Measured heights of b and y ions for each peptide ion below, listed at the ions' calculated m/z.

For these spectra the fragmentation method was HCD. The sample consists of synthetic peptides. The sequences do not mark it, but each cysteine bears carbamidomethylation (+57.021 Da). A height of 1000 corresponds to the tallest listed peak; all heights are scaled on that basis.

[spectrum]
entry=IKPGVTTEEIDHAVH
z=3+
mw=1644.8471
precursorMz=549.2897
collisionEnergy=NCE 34
#mass,Rel. Int.,label
156.077,1000,y1
232.124,50,y4++
242.186,210,b2
255.145,240,y2
289.638,30,y5++
326.182,140,y3
346.180,40,y6++
410.701,20,y7++
463.241,290,y4
475.222,20,y8++
525.746,70,y9++
576.270,250,y10++
578.268,210,y5
625.804,70,y11++
654.315,120,y12++
691.352,130,y6
702.841,430,y13++
766.889,20,y14++
820.395,150,y7
949.437,140,y8
955.509,20,b9
1050.485,190,y9
1151.533,290,y10
1250.601,110,y11
1307.623,60,y12

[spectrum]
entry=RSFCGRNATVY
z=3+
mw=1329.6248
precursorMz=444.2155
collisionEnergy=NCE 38
#mass,Rel. Int.,label
182.081,1000,y1
244.140,40,b2
281.150,30,y2
382.685,180,b6++
391.209,80,b3
439.706,300,b7++
475.225,190,b8++
525.749,370,b9++
551.240,90,b4
575.283,30,b10++
608.261,60,b5
764.362,20,b6
878.405,30,b7
1050.490,50,b9

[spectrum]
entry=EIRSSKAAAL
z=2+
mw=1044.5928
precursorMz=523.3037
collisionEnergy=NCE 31
#mass,Rel. Int.,label
132.102,270,y1
203.139,540,y2
243.134,100,b2
274.176,80,y3
345.213,90,y4
351.201,60,b6++
386.719,380,b7++
399.235,250,b3
422.238,1000,b8++
457.756,910,b9++
458.782,930,y9++
573.299,70,b5
701.394,430,b6
772.431,470,b7
843.468,450,b8

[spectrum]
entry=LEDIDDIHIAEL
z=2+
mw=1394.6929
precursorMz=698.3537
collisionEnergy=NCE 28
#mass,Rel. Int.,label
132.102,60,y1
243.134,1000,b2
261.145,50,y2
358.161,610,b3
471.245,70,b4
568.285,120,b10++
582.325,210,y5
586.272,140,b5
695.409,110,y6
810.436,100,y7
925.463,330,y8
951.442,90,b8
1038.547,110,y9
1064.526,100,b9
1135.563,90,b10
1153.573,500,y10
1282.616,100,y11

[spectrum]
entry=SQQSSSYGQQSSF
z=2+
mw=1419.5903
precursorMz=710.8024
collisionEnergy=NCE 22
#mass,Rel. Int.,label
166.086,610,y1
216.098,600,b2
253.118,1000,y2
340.150,450,y3
344.156,520,b3
431.188,500,b4
468.209,620,y4
518.221,330,b5
596.267,140,y5
605.253,300,b6
653.289,850,y6
768.316,490,b7
816.352,550,y7
825.337,160,b8
903.384,520,y8
953.396,360,b9
990.416,290,y9
1077.448,220,y10
1081.454,500,b10
1168.487,380,b11
1205.507,80,y11
1255.519,90,b12

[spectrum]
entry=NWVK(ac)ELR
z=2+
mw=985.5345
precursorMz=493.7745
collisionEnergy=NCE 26
#mass,Rel. Int.,label
175.119,50,y1
288.203,90,y2
294.179,20,y4++
301.130,320,b2
343.713,40,y5++
400.198,130,b3
417.246,100,y3
436.753,140,y6++
570.303,10,b4
587.351,580,y4
686.420,1000,y5
872.499,30,y6

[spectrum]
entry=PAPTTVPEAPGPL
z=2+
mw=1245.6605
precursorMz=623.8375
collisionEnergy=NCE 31
#mass,Rel. Int.,label
132.102,20,y1
169.097,50,b2
229.155,480,y2
286.176,130,y3
367.198,70,b4
383.229,1000,y4
454.266,150,y5
468.245,80,b5
567.314,200,b6
680.361,380,y7
793.409,20,b8
864.446,60,b9
1018.520,30,b11

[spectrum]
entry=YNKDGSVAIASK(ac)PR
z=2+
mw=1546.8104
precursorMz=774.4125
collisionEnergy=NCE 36
#mass,Rel. Int.,label
175.119,70,y1
272.172,220,y2
278.114,100,b2
442.277,90,y3
529.309,110,y4
600.346,590,y5
635.859,200,y12++
713.430,400,y6
784.468,980,y7
883.536,360,y8
970.568,250,y9
1027.589,880,y10
1142.616,1000,y11
1270.711,100,y12

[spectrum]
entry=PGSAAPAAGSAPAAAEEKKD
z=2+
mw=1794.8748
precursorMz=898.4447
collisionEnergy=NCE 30
#mass,Rel. Int.,label
155.081,59,b2
242.114,147,b3
262.140,177,y2
313.151,382,b4
384.188,735,b5
390.235,147,y3
481.241,59,b6
519.277,88,y4
552.278,147,b7
622.810,29,y13++
623.315,206,b8
648.320,88,y5
706.854,618,y15++
719.357,118,y6
742.373,118,y16++
767.368,88,b10
790.394,88,y7
831.926,206,b19++
838.405,206,b11
958.484,441,y9
1006.495,59,b13
1029.521,118,y10
1077.532,29,b14
1116.553,88,y11
1148.569,29,b15
1173.575,323,y12
1244.612,206,y13
1277.612,59,b16
1315.649,88,y14
1406.655,59,b17
1412.702,1000,y15
1483.739,59,y16